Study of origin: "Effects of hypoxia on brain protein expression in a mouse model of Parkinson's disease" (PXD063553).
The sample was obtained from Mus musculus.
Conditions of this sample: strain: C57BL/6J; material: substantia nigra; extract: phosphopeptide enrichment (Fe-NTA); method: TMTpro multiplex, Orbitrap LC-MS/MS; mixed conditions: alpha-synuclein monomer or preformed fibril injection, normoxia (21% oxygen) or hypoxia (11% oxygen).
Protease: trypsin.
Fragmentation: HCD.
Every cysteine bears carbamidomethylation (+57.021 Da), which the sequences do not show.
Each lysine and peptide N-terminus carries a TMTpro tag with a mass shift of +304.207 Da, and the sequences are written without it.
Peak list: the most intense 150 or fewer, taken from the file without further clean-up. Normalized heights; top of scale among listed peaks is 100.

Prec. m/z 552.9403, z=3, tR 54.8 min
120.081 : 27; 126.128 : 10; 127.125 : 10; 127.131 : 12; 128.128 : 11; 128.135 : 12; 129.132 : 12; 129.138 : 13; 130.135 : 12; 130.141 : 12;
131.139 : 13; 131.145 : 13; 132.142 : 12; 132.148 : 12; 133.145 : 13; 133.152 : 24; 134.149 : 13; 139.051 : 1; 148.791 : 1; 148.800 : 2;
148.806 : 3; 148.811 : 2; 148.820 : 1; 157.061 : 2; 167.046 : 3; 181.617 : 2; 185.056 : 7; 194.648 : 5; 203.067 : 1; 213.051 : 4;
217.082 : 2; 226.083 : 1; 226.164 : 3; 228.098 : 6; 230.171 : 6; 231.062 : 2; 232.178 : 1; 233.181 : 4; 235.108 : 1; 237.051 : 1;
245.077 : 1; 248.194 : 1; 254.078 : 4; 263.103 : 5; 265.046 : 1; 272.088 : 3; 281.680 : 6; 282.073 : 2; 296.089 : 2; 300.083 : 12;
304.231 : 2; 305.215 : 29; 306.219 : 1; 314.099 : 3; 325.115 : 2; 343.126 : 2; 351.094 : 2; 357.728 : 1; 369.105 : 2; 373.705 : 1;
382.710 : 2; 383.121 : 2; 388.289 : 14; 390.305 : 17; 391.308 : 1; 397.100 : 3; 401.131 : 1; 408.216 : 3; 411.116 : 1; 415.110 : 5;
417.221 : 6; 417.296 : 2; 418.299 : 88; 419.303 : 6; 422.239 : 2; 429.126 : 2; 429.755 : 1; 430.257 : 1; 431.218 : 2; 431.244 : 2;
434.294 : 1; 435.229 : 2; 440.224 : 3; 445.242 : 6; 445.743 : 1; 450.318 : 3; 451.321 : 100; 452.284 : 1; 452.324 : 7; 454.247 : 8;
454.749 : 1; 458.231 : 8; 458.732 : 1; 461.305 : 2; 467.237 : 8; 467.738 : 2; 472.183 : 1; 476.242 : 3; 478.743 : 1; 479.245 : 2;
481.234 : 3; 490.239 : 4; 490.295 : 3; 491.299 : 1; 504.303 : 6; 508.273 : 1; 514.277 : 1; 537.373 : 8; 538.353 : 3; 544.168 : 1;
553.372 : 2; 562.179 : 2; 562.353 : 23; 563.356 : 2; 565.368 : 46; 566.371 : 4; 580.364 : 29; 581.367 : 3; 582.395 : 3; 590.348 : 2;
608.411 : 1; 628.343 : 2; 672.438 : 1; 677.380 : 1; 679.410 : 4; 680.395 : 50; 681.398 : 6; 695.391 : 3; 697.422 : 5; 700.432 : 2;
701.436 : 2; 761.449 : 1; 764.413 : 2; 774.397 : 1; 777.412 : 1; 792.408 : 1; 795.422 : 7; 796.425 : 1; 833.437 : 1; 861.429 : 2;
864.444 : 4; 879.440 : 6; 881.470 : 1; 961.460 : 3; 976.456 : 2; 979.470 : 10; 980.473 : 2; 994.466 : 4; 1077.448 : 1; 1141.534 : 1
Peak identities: 451.321 -> y1 +K | 226.164 -> y1^2 | 580.364 -> y2 +E | 695.391 -> y3 +D | 418.299 -> b1 +L | 565.368 -> b2 +F | 680.395 -> b3 +D | 795.422 -> b4 +D | 1077.448 -> b6 +S[+79.9663]D | 434.294 -> y1-NH3 | 562.353 -> y2-H2O | 281.680 -> y2-H2O^2 | 677.380 -> y3-H2O | 764.413 -> y4-H3PO4 | 382.710 -> y4-H3PO4^2 | 879.440 -> y5-H3PO4 | 440.224 -> y5-H3PO4^2 | 994.466 -> y6-H3PO4 | 1141.534 -> y7-H3PO4 | 777.412 -> b4-H2O | 864.444 -> b5-H3PO4 | 979.470 -> b6-H3PO4 | 390.305 -> a1 | 537.373 -> a2 | 203.067 -> internal DD-CO | 217.082 -> internal DE-CO | 231.062 -> internal DD | 235.108 -> internal FD-CO | 245.077 -> internal DE | 263.103 -> internal FD | 120.081 -> F immonium | 305.215 -> intact tag | 126.128 -> reporter | 127.125 -> reporter | 127.131 -> reporter | 128.128 -> reporter | 128.135 -> reporter | 129.132 -> reporter | 129.138 -> reporter | 130.135 -> reporter | 130.141 -> reporter | 131.139 -> reporter | 131.145 -> reporter | 132.142 -> reporter | 132.148 -> reporter | 133.145 -> reporter | 133.152 -> reporter | 134.149 -> reporter | 306.219 -> intact tag isotope | 391.308 -> a1 isotope | 419.303 -> b1 isotope | 452.324 -> y1 isotope | 563.356 -> y2-H2O isotope | 566.371 -> b2 isotope | 581.367 -> y2 isotope | 681.398 -> b3 isotope | 796.425 -> b4 isotope | 980.473 -> b6-H3PO4 isotope
Plausible peptides:
#1 LFDDS[+79.9663]DEK 0.99
Mods: phosphorylation on S5
Calculated mass: 1655.7941 Da
Precursor mass error: +3.0 ppm
Bonds covered: 7 of 7
Taxon: Mus musculus